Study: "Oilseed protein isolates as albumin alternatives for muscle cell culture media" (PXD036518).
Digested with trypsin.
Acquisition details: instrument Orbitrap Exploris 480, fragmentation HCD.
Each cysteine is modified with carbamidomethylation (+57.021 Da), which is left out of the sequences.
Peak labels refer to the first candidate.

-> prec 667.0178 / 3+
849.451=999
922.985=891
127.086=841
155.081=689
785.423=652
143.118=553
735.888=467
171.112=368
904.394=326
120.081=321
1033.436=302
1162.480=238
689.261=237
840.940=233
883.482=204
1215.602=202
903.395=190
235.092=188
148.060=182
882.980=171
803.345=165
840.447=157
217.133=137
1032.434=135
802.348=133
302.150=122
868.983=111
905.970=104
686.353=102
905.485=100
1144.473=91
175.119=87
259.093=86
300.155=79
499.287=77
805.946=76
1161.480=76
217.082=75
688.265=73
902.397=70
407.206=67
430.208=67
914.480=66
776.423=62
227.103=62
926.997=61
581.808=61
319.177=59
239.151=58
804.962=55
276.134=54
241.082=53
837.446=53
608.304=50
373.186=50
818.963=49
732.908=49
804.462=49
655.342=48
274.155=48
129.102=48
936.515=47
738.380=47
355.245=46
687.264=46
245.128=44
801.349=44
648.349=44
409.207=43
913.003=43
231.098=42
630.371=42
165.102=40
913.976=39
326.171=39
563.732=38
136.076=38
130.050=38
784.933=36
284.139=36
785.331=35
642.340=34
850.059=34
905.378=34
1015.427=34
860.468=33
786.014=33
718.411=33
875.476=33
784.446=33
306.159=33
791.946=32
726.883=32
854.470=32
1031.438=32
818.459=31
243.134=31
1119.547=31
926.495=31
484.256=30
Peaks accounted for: 148.060 [y1+]; 235.092 [y2+]; 1215.602 [y10+]; 608.304 [y10++]; 686.353 [y11++]; 735.888 [y12++]; 785.423 [y13++]; 849.451 [y14++]; 922.985 [y15++]; 155.081 [b2+]; 302.150 [b3+]; 430.208 [b4+]; 784.446 [b7+]; 818.459 [b14++]; 882.980 [b15++]; 926.495 [b16++]; 130.050 [y1-H2O+]; 217.082 [y2-H2O+]; 726.883 [y12-H2O++]; 776.423 [y13-H2O++]; 840.447 [y14-H2O++]; 840.940 [y14-NH3++]; 913.976 [y15-H2O++]; 914.480 [y15-NH3++]; 284.139 [b3-H2O+]; 127.086 [a2+]; 274.155 [a3+]; 217.133 [int(PF-CO)]; 245.128 [int(PF)]; 276.134 [int(FQ)]; 355.245 [int(VVR)]; 373.186 [int(PFQ)]; 120.081 [imm. F]; 136.076 [imm. Y]; 818.963 [b14++ M+1]; 883.482 [b15++ M+1]; 926.997 [b16++ M+1]
Candidates:
* GPFQVVRPPLRQPYESE 99%
Mods: none
Formula: C91H139N25O26
Mass error: -0.4 ppm
Matched intensity: 58%
Backbone bonds with an ion: 9 of 16
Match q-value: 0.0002
Order taken from the database: G1-P2, P8-Y14